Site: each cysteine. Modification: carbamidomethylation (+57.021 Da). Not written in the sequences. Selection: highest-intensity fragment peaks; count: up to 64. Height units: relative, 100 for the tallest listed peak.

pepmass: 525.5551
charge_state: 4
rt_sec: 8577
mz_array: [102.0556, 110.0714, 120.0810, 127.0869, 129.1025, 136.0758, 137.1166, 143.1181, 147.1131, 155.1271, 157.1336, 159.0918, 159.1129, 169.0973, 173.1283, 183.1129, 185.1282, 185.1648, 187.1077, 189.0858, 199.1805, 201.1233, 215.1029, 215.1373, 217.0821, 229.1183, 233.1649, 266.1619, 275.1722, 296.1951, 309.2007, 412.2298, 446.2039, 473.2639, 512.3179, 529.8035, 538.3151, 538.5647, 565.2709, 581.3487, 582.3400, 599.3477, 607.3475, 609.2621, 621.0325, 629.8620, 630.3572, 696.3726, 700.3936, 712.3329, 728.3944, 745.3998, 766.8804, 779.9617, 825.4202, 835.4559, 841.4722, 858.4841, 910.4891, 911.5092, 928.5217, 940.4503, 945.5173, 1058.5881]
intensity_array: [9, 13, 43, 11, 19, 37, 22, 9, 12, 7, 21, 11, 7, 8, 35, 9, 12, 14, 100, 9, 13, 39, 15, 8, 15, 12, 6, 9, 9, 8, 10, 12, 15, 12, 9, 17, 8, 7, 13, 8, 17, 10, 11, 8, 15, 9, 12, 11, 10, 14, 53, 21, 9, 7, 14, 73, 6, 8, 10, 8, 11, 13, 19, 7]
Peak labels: 275.1722 -> y2 +KQ, 412.2298 -> y3 +H, 582.3400 -> y5 +GI, 745.3998 -> y6 +Y, 858.4841 -> y7 +L, 945.5173 -> y8 +S, 473.2639 -> y8++, 1058.5881 -> y9 +L, 529.8035 -> y9++, 629.8620 -> y11++ +SL, 512.3179 -> b4, 599.3477 -> b5 +S, 728.3944 -> b6 +E, 841.4722 -> b7 +L, 928.5217 -> b8 +S, 127.0869 -> b2-NH3++, 581.3487 -> b5-H2O, 910.4891 -> b8-H2O, 102.0556 -> imm(E), 110.0714 -> imm(H), 136.0758 -> imm(Y)
First choice: LRELSELSLLSLYGIHKQ - 99%
Modifications: none; Chemical formula: C95H159N25O28; Theoretical neutral mass: 2098.1786 Da; Precursor error: +6.0 ppm; Explained intensity: 30%; Bonds covered: 12 of 17; Organism: Homo sapiens; Measured neutral mass: 2098.191 Da; Residues the ladder does not order: L1-L4, G14-I15, K17-Q18

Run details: The sample was obtained from Homo sapiens. Peptides were fragmented with HCD.